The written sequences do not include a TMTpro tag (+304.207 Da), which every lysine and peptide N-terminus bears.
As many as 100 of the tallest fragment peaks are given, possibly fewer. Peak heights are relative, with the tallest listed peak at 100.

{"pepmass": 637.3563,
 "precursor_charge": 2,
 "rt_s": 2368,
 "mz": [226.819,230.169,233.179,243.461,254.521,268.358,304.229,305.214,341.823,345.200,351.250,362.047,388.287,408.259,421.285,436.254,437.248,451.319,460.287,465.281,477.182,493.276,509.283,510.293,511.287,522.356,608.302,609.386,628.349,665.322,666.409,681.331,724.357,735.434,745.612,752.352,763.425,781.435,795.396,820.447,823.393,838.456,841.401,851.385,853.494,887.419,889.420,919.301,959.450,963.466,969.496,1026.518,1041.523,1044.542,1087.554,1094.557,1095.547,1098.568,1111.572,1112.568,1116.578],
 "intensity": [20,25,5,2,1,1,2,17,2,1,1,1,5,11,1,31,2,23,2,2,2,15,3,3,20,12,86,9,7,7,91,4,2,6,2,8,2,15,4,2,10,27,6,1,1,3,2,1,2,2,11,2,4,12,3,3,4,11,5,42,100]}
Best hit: MGN[+0.9840]GSAK
ID confidence: 99%
Other contenders: none
Error: -1.0 ppm
Backbone bonds with an ion: 6 of 6
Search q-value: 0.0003
Residues whose order the peaks leave open: none
Fragment matches:
| m/z | ion |
|---|---|
| 305.21 | intact tag |
| 408.26 | a1 |
| 436.25 | b1 |
| 451.32 | y1 |
| 465.28 | a2 |
| 493.28 | b2 |
| 522.36 | y2 |
| 608.30 | b3 |
| 609.39 | y3 |
| 628.35 | precursor-H2O²⁺ |
| 665.32 | b4 |
| 666.41 | y4 |
| 724.36 | a5 |
| 752.35 | b5 |
| 763.43 | y5-H2O |
| 781.44 | y5 |
| 795.40 | a6 |
| 820.45 | y6-H2O |
| 823.39 | b6 |
| 838.46 | y6 |

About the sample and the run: Cleaved with trypsin. Spectra from Orbitrap Fusion Lumos.